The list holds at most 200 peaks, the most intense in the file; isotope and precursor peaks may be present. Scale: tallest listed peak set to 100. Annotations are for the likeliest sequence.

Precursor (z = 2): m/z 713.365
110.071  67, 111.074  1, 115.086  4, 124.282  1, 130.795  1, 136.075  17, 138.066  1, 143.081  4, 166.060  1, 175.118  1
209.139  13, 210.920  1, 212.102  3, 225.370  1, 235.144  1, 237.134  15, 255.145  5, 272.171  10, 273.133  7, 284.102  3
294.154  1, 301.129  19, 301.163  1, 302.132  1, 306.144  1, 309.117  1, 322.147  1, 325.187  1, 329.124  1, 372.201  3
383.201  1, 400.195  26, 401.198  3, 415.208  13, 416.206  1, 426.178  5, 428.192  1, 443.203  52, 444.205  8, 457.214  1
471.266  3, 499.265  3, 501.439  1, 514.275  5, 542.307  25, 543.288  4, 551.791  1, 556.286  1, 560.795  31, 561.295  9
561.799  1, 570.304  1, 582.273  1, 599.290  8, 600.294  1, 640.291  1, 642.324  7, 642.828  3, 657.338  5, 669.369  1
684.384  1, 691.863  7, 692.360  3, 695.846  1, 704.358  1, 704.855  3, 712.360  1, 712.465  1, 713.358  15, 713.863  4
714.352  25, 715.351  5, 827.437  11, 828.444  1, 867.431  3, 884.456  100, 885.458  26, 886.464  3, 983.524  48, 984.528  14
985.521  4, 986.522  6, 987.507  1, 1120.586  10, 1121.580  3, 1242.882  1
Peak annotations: 110.071 immonium H, 111.074 immonium H 13C, 115.086 a1, 136.075 immonium Y, 143.081 b1, 175.118 y1, 209.139 int(HV-CO), 237.134 int(HV), 255.145 y2-NH3, 272.171 y2, 273.133 int(YH-CO), 294.154 int(HVG), 301.129 int(YH), 302.132 int(YH) 13C, 306.144 b2, 383.201 y3-NH3, 400.195 int(YHV), 401.198 int(YHV) 13C, 415.208 a3, 443.203 b3, 444.205 b3 13C, 471.266 y4, 542.307 y5, 551.791 y11-H2O++, 560.795 y11++, 561.295 y11++ 13C, 561.799 y11++ 13C2, 599.290 b5, 600.294 b5 13C, 642.324 y12++, 642.828 y12++ 13C, 704.358 p-H2O++, 704.855 p-NH3++, 827.437 y8, 828.444 y8 13C, 867.431 y9-NH3, 884.456 y9, 885.458 y9 13C, 886.464 y9 13C2, 983.524 y10, 984.528 y10 13C, 1120.586 y11, 1121.580 y11 13C
Assignment: [+43.0058]-VYHVGLGDAAQPR
Reliability: 99%
Modifications: carbamylation on the N-terminus | Chemical formula: C62H96N20O19 | Theoretical neutral mass: 1424.7161 Da | Backbone bonds with an ion: 9 of 12 | Organism: Homo sapiens | Order not fixed by the main ion series: L6-D8, A10-Q11

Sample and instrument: Species sampled: Homo sapiens. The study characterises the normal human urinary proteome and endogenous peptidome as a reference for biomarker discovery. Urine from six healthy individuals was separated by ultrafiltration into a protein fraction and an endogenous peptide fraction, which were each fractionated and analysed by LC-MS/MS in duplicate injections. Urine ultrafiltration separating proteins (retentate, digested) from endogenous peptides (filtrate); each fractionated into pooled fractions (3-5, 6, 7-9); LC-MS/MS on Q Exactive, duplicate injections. Experimental condition: material: urine; clinical group: healthy; extract: protein fraction (ultrafiltration retentate, digested); fraction: fraction 3-5; method: LC-MS/MS, Q Exactive. Acquired with HCD fragmentation.